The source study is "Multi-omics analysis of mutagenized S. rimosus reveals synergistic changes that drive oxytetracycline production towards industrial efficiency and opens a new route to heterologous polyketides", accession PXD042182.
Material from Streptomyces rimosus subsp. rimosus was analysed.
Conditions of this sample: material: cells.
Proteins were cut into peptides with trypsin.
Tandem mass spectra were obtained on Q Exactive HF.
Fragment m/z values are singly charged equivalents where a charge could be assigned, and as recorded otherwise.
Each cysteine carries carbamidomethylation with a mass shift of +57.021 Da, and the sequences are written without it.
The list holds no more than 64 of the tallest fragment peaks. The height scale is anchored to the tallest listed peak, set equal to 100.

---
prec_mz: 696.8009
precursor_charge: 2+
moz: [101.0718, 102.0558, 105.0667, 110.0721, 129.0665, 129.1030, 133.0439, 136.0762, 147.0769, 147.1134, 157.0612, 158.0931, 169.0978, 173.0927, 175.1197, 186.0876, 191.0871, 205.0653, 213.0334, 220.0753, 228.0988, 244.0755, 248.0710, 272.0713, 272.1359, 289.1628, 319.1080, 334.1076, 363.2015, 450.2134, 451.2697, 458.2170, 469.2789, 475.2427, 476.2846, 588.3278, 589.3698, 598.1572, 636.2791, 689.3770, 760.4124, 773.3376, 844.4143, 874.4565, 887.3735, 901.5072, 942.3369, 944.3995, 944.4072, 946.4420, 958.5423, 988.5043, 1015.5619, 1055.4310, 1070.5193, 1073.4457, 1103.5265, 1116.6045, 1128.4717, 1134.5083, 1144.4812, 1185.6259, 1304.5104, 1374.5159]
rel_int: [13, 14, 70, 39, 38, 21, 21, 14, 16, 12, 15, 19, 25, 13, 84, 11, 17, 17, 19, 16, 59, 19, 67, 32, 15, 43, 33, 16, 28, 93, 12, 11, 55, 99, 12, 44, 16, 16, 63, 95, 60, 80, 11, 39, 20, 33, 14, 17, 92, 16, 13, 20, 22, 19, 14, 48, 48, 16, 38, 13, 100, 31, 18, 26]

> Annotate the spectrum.
175.12 [y1 +R], 289.16 [y2 +N], 475.24 [y3 +W], 588.33 [y4 +I], 689.38 [y5 +T], 760.41 [y6 +A], 874.46 [y7 +N], 988.50 [y8 +N], 1103.53 [y9 +D], 158.09 [y1-NH3], 272.14 [y2-NH3], 458.22 [y3-NH3], 272.07 [b2-H2O], 102.06 [a1], 133.04 [C(cam) immonium]

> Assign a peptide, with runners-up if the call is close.
ECDNNATIWNR
Posterior probability: 99%

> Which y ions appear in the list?
y1, y2, y3, y4, y5, y6, y7, y8 and y9.